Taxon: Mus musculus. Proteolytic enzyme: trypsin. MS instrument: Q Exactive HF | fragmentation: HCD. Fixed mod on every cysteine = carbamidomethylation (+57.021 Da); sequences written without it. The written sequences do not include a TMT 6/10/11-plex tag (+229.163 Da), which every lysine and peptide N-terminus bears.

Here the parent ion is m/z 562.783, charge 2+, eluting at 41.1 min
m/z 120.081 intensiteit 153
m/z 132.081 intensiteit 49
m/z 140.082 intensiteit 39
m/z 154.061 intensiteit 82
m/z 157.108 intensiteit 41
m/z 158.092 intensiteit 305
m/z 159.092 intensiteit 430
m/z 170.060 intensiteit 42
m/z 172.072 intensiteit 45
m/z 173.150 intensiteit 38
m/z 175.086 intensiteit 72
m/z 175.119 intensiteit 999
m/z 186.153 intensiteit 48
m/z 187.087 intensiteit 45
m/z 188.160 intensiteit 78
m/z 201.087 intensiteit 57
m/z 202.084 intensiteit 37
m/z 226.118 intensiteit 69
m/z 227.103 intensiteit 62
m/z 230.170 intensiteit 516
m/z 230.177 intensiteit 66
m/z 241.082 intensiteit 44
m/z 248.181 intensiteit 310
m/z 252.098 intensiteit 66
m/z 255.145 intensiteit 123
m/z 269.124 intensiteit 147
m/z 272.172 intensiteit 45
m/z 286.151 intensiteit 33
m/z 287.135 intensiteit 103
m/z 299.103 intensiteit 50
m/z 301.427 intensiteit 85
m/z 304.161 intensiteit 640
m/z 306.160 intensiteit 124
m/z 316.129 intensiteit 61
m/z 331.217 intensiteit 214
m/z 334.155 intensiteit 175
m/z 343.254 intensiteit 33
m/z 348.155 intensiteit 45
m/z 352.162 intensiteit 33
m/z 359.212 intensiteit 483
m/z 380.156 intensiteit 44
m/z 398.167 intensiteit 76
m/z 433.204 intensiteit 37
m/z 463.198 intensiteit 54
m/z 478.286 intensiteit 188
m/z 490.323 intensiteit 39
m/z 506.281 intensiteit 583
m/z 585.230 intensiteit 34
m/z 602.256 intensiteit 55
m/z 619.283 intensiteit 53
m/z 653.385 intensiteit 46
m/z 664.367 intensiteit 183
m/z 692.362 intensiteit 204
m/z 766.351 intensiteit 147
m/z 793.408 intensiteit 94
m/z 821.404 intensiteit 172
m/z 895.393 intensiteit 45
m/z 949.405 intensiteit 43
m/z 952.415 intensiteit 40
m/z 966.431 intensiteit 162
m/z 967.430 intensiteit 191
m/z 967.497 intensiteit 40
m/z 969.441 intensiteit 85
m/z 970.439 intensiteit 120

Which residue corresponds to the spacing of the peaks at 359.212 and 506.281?
Between the peaks lies a gap of 147.069, matching phenylalanine (F), for which the residue mass is 147.068.

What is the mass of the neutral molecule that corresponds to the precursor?
1123.551 Da. Working: subtract the proton mass 1.00728 from the m/z, then multiply by 2.

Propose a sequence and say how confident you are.
1. EFEMSPR, probability 0.95

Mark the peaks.
120.081 [imm(F)], 157.108 [y1-H2O], 158.092 [y1-NH3], 175.119 [y1], 230.170 [tag ion], 255.145 [y2-NH3], 272.172 [y2], 316.129 [internal MSP], 331.217 [a1], 359.212 [b1], 478.286 [a2], 506.281 [b2], 602.256 [y5-NH3], 619.283 [y5]

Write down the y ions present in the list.
y1, y2 and y5.

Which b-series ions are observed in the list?
b1 and b2.